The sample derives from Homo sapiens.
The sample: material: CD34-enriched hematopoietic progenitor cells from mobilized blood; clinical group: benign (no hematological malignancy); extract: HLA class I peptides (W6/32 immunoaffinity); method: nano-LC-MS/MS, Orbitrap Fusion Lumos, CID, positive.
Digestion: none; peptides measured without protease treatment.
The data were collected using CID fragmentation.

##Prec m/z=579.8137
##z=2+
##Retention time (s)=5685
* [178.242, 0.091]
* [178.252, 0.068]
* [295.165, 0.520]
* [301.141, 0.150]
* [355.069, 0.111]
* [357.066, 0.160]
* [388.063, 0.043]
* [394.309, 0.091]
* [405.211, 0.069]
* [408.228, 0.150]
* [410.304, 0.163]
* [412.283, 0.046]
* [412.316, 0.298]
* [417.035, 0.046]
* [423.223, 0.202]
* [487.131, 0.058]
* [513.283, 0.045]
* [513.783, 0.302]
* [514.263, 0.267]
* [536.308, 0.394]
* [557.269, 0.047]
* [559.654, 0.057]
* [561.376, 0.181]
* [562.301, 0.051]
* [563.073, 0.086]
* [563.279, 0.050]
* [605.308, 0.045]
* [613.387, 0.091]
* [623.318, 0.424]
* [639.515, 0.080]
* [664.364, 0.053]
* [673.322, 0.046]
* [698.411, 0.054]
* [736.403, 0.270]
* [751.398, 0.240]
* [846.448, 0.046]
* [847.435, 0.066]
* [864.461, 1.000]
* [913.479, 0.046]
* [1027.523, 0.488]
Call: FLFSQLQYL
ID confidence: 99%
Alternative assignments: none in contention
PTMs: none
Theoretical neutral mass: 1157.6121 Da
Error: +0.6 ppm
Explained intensity: 59%
From protein: Nuclear pore complex protein Nup205 (NUP205, Q92621)
Residues: 1090-1098
Species: Homo sapiens
Observed mass: 1157.613 Da
Ion assignments: y2 (295.165) | y3-H2O (405.211) | b3 (408.228) | y3 (423.223) | y4 (536.308) | b5-H2O (605.308) | b5 (623.318) | y5 (664.364) | b6 (736.403) | y6 (751.398) | b7-H2O (846.448) | b7-NH3 (847.435) | b7 (864.461) | b8 (1027.523)